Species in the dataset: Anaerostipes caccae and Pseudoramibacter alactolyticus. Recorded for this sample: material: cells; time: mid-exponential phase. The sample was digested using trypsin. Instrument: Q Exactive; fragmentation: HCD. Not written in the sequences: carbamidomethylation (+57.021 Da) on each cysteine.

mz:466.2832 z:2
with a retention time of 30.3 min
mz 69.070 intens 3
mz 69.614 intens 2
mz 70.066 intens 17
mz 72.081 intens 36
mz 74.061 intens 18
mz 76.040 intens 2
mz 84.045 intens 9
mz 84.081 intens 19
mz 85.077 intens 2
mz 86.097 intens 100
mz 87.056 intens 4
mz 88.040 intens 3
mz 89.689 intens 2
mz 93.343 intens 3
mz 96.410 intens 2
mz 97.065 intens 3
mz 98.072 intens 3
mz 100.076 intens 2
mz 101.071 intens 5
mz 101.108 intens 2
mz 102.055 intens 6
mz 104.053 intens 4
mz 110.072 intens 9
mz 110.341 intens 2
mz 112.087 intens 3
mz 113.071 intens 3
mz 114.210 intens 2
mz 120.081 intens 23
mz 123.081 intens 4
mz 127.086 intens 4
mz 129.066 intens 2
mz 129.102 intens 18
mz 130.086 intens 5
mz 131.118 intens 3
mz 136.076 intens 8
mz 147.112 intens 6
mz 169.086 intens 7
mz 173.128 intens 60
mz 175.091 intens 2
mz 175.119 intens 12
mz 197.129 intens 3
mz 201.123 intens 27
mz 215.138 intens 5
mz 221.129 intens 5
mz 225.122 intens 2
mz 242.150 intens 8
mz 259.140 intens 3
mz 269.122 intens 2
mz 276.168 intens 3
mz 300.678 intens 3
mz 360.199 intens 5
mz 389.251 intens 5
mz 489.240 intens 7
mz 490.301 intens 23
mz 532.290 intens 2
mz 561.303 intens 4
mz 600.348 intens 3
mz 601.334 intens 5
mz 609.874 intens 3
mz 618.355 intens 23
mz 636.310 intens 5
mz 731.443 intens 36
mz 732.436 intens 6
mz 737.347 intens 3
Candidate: SIIQTLTR
Certainty: 99%
Mods: none | Elemental formula: C40H74N12O13 | Backbone bonds with an ion: 6 of 7 | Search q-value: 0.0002 | Protein match: Multifunctional fusion protein (secD, B0MBW9) | Organism: Anaerostipes caccae | Measured neutral mass: 930.552 Da
Identified fragments:
74.061: imm. T
84.045: imm. Q-NH3
86.097: imm. L/I
101.071: imm. Q
112.087: imm. R-NH3
173.128: a(2)
175.119: y(1)
197.129: internal-TL-H2O
201.123: b(2)
215.138: internal-TL
242.150: internal-IQ
259.140: y(2)-NH3
276.168: y(2)
300.678: y(5)-H2O^2
389.251: y(3)
490.301: y(4)
600.348: y(5)-H2O
601.334: y(5)-NH3
618.355: y(5)
731.443: y(6)